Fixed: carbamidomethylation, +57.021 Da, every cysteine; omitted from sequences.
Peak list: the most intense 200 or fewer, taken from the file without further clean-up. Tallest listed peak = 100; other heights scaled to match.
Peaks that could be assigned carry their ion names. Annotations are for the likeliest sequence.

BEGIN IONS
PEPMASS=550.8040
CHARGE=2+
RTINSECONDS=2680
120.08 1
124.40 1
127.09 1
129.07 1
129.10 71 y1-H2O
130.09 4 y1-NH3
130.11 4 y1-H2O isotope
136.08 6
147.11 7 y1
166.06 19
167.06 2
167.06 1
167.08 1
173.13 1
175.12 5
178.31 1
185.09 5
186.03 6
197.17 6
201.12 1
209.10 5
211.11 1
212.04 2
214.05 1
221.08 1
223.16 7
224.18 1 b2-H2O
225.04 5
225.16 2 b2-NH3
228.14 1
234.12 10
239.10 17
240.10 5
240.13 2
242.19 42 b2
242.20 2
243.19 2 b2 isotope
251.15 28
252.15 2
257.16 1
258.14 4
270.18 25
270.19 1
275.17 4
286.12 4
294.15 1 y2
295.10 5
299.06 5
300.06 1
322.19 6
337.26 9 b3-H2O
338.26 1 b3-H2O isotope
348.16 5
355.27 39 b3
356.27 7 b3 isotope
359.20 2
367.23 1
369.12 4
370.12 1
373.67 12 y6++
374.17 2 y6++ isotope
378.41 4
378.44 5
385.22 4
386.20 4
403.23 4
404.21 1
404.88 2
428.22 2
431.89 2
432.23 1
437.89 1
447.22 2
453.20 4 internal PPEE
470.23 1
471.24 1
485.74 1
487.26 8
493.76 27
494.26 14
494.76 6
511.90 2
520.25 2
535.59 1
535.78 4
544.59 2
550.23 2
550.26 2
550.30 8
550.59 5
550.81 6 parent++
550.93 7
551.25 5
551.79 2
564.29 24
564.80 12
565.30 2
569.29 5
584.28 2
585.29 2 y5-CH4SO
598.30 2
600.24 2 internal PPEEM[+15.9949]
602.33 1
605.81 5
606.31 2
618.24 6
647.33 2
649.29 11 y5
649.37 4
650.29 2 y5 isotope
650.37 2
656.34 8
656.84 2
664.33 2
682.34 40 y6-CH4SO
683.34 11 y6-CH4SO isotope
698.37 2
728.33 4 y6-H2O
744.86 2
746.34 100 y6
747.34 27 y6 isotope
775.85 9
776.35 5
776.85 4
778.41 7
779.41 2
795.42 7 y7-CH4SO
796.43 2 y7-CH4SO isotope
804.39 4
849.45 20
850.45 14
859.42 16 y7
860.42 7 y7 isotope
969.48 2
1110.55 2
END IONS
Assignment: LKIPPEEM[+15.9949]K [95%]
Chemical formula: C49H85N11O15S
Theoretical neutral mass: 1099.5947 Da
Mass error: -1.2 ppm
Share of listed intensity explained: 47%
Bonds covered: 5 of 8
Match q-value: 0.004
Protein match: Cytoplasmic dynein 1 light intermediate chain 1 (DYNC1LI1, Q9Y6G9)
Protein's organism: Homo sapiens
Precursor neutral mass: 1099.593 Da
Order not fixed by the main ion series: L1-K2, P5-E7

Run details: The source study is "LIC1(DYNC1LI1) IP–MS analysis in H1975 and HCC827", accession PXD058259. Organism: Homo sapiens. Recorded for this sample: strain: NCI-H1975; material: cell lysate immunoprecipitate; extract: anti-V5 immunoprecipitation, in-gel digest. Cleavage enzyme: trypsin. The fragments were produced by HCD.